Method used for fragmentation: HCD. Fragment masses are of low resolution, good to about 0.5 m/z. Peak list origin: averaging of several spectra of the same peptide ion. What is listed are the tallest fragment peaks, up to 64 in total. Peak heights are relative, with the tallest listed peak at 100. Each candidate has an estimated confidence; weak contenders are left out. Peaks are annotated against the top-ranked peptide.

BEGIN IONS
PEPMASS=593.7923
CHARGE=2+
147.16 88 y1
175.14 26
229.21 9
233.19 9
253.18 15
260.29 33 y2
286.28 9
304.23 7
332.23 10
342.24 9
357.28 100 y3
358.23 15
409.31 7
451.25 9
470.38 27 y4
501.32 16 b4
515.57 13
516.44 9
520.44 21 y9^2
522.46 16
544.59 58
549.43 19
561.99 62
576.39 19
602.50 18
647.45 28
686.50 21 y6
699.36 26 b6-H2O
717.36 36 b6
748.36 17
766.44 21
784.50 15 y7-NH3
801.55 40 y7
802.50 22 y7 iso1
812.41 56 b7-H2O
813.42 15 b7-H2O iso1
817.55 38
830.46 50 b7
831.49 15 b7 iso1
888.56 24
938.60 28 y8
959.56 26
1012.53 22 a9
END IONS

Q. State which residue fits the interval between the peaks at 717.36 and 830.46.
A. The peaks are 113.10 apart, matching leucine or isoleucine (L/I) with residue mass 113.08.

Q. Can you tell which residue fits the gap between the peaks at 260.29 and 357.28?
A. Measured gap 96.99 versus residue mass 97.05: a match to proline (P).

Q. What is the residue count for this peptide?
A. Residue count: 10.

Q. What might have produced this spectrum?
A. M[Oxidation]THDESLPLK [99%]

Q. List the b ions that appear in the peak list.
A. b4, b6 and b7.

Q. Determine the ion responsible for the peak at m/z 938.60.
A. The annotation at m/z 938.60 is y8, which stands for the last 8 residues (HDESLPLK), charge 1+.